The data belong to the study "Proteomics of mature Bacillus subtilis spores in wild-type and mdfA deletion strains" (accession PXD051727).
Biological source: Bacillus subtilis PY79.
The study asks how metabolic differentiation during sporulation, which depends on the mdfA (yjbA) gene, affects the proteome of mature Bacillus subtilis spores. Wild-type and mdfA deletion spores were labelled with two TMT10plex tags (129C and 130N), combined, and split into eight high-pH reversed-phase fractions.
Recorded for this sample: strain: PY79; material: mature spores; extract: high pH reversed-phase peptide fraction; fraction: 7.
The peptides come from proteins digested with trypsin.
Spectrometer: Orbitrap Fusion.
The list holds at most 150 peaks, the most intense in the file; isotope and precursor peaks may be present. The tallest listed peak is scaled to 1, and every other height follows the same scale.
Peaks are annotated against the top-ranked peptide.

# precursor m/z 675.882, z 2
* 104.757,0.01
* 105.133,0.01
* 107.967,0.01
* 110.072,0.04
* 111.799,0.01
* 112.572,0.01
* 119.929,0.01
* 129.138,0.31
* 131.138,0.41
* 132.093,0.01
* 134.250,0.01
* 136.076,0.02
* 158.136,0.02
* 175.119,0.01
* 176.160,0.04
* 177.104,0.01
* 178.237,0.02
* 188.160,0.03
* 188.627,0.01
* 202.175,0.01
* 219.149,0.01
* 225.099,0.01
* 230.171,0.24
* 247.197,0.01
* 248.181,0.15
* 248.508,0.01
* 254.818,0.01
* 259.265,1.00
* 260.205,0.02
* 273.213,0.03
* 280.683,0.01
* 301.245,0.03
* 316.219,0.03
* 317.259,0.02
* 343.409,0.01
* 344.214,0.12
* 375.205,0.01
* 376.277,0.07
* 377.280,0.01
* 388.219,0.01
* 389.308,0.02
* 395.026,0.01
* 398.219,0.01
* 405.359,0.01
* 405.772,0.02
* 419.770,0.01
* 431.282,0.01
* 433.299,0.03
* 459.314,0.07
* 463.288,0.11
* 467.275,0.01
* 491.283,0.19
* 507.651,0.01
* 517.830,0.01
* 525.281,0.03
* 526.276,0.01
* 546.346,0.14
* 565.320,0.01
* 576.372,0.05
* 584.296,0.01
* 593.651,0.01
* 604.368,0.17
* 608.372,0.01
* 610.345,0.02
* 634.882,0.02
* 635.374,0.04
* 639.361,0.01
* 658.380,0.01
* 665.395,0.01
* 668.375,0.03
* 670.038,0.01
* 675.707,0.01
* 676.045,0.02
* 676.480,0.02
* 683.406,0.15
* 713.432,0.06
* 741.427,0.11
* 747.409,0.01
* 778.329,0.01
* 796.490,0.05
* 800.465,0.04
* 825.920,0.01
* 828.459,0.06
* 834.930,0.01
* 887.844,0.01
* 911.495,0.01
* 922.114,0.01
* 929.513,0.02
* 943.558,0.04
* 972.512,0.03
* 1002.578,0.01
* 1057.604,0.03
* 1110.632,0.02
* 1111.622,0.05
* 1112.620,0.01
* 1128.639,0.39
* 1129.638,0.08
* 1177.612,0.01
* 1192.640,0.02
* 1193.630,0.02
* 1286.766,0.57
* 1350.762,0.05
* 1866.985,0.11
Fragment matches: 376.28 y1, 610.35 y3, 747.41 y4, 344.21 b1, 491.28 b2, 604.37 b3, 741.43 b4, 828.46 b5, 459.31 y2-CH4SO, 546.35 y3-CH4SO, 683.41 y4-CH4SO, 796.49 y5-CH4SO, 943.56 y6-CH4SO, 911.50 b6-CH4SO, 316.22 a1, 463.29 a2, 576.37 a3, 713.43 a4, 800.47 a5, 1350.76 precursor, 398.22 internal FLH, 110.07 immonium H, 230.17 intact tag, 129.14 reporter, 131.14 reporter, 377.28 y1 isotope
Peptide call: (+229.16)-NFLHSM(+15.99)K(+229.16) (firm, 99%)
Modifications: a TMT 6/10/11-plex tag on the N-terminus, oxidation on M6 and a TMT 6/10/11-plex tag on K7; Monoisotopic mass: 1349.7531 Da; Intensity explained: 43%; Bond coverage: 6 of 6; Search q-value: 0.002; Protein match: Spore coat protein B (cotB, P07789); Protein positions: 18-24; Measured neutral mass: 1349.749 Da; Order not fixed by the main ion series: none